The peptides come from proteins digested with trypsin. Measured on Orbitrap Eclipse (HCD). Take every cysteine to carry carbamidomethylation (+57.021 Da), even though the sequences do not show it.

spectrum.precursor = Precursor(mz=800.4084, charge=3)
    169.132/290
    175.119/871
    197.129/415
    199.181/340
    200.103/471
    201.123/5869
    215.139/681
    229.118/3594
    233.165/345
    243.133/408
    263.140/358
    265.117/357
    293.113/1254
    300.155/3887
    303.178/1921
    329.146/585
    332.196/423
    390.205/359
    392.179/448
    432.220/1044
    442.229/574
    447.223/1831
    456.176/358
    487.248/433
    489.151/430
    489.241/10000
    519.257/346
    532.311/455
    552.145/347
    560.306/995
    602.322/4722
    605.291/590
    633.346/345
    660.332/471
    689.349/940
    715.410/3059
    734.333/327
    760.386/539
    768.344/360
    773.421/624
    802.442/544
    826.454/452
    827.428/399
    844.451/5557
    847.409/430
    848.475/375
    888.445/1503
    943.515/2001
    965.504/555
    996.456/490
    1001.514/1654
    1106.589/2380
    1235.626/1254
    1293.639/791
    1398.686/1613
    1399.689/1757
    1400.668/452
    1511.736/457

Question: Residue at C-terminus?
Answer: Arginine, R.

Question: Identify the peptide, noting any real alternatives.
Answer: DIAFLEAQIYEYVEILGEQR
Est. probability: 99%

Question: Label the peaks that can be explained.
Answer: 175.12 = y1; 200.10 = int. AQ; 201.12 = a2; 215.14 = int. LE-CO; 229.12 = b2; 243.13 = int. LE; 263.14 = int. YV; 265.12 = int. YE-CO; 293.11 = int. YE; 300.16 = b3; 303.18 = y2; 329.15 = int. EAQ; 332.20 = int. IAF; 392.18 = int. EYV; 432.22 = y3; 442.23 = int. LEAQ; 447.22 = b4; 456.18 = int. YEY; 489.24 = y4; 532.31 = a5; 560.31 = b5; 602.32 = y5; 689.35 = b6; 715.41 = y6; 760.39 = b7; 827.43 = y7-NH3; 844.45 = y7; 888.45 = b8; 943.52 = y8; 1106.59 = y9; 1235.63 = y10; 1293.64 = b11; 1398.69 = y11; 1399.69 = y11 13C

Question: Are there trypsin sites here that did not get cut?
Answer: No missed sites.

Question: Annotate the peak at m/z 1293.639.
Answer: m/z 1293.639: b11, the first 11 residues (DIAFLEAQIYE), charge 1+.

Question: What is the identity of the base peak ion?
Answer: For m/z 489.241, the assignment is y4: the last 4 residues (GEQR), charge 1+.

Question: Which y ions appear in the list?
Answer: y1, y2, y3, y4, y5, y6, y7, y8, y9, y10 and y11.